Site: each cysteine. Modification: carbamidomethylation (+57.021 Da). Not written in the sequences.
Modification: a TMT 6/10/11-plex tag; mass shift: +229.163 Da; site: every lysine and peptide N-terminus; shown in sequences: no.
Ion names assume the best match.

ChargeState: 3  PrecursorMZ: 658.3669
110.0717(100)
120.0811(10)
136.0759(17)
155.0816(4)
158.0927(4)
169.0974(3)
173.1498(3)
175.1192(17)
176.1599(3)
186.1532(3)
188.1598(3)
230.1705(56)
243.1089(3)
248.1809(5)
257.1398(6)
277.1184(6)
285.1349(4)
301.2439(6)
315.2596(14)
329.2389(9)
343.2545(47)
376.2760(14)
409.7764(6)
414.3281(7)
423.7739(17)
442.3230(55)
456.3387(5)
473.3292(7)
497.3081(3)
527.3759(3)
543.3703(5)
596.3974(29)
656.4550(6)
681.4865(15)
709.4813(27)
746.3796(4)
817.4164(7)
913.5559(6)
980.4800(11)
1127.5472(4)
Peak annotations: y1 = 175.1192; y6 = 746.3796; y7 = 817.4164; y8 = 980.4800; y9 = 1127.5472; b1 = 343.2545; b2 = 442.3230; b4 = 596.3974; b5 = 709.4813; b6^2 = 423.7739; b7^2 = 497.3081; y1-NH3 = 158.0927; a1 = 315.2596; a2 = 414.3281; a5 = 681.4865; internal PG = 155.0816; internal NQ = 243.1089; internal HF-CO = 257.1398; internal HF = 285.1349; imm H = 110.0717; imm F = 120.0811; imm Y = 136.0759; whole tag = 230.1705
Rank 1: LVPGLHFYALNQSER
How sure: 99%
Elemental formula: C88[13C]4H142N23[15N]O24
Monoisotopic mass: 1972.0733 Da
Backbone bonds with an ion: 9 of 14
Precursor neutral mass: 1972.079 Da
Residues whose order the peaks leave open: P3-G4, L10-E14

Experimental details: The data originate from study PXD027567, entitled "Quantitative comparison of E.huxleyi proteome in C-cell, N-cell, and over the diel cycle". Sample from Emiliania huxleyi. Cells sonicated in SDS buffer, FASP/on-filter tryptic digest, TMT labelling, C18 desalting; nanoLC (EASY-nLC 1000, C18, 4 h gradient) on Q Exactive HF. Proteolysis: trypsin. Fragmentation: HCD; instrument: Q Exactive HF.